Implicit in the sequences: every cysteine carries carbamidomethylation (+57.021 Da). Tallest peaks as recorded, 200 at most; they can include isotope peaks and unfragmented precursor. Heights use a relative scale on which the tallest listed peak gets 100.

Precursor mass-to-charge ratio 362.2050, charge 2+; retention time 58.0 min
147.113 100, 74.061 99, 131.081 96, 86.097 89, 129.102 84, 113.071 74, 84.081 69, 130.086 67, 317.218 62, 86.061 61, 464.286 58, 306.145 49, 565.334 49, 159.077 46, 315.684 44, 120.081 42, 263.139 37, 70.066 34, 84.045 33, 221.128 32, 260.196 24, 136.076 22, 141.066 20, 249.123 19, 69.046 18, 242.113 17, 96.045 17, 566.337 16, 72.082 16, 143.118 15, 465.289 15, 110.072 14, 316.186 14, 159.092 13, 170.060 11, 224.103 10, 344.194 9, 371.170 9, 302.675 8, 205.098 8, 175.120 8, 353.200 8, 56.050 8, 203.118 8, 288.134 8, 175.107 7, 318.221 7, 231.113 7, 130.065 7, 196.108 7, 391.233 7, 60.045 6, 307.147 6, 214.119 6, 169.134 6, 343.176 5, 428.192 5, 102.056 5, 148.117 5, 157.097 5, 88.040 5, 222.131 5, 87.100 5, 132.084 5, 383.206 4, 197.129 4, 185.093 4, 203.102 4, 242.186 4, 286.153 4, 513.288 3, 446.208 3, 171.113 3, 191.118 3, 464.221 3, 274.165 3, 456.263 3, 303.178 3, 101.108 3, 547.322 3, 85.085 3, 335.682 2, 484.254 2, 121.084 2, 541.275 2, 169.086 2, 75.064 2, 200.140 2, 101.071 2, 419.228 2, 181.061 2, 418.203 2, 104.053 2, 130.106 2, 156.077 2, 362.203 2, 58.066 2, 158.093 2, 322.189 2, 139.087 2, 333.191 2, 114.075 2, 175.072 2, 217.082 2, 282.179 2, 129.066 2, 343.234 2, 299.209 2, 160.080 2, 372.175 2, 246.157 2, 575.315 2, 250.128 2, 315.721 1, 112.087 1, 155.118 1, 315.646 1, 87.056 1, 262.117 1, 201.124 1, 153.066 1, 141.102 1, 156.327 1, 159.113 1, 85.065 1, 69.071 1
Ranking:
- GTTFGLK [99%]
Mods: none | Formula: C33H54N8O10 | Theoretical neutral mass: 722.3963 Da | Precursor error: -1.2 ppm | Bond coverage: 5 of 6 | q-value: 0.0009 | Precursor neutral mass: 722.395 Da | Residues the ladder does not order: G1-T2
Peak annotations: 147.113 [y1] | 74.061 [immonium T] | 131.081 [a2] | 86.097 [immonium L/I] | 129.102 [y1-H2O] | 84.081 [immonium K-NH3] | 130.086 [y1-NH3] | 317.218 [y3] | 464.286 [y4] | 306.145 [internal TFG] | 565.334 [y5] | 159.077 [b2] | 120.081 [immonium F] | 221.128 [internal TF-CO] | 260.196 [y2] | 141.066 [b2-H2O] | 249.123 [internal TF] | 242.113 [b3-H2O] | 566.337 [y5 isotope] | 143.118 [internal GL-CO] | 465.289 [y4 isotope] | 205.098 [internal FG] | 353.200 [parent-H2O++] | 288.134 [internal TFG-H2O] | 175.107 [internal TT-CO] | 318.221 [y3 isotope] | 231.113 [internal TF-H2O] | 307.147 [internal TFG isotope] | 148.117 [y1 isotope] | 222.131 [internal TF-CO isotope] | 87.100 [immonium L/I isotope] | 132.084 [a2 isotope] | 185.093 [internal TT-H2O] | 203.102 [internal TT] | 242.186 [y2-H2O] | 446.208 [b5-H2O] | 171.113 [internal GL] | 274.165 [y5-H2O++] | 101.108 [immonium K] | 547.322 [y5-H2O] | 85.085 [immonium K-NH3 isotope] | 121.084 [immonium F isotope] | 75.064 [immonium T isotope] | 419.228 [internal TFGL] | 130.106 [y1-H2O isotope] | 362.203 [parent++] | 299.209 [y3-H2O] | 160.080 [b2 isotope] | 250.128 [internal TF isotope]

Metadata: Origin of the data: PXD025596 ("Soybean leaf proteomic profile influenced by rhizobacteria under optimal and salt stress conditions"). Biological source: Glycine max. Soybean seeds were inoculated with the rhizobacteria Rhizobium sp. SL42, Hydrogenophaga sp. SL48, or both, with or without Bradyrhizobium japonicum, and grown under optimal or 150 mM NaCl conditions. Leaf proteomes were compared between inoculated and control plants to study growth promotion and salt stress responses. Conditions of this sample: material: leaf; setting: growth chamber, vermiculite; time: 28 days after planting. Protease used: trypsin. For these measurements the instrument was Q Exactive HF.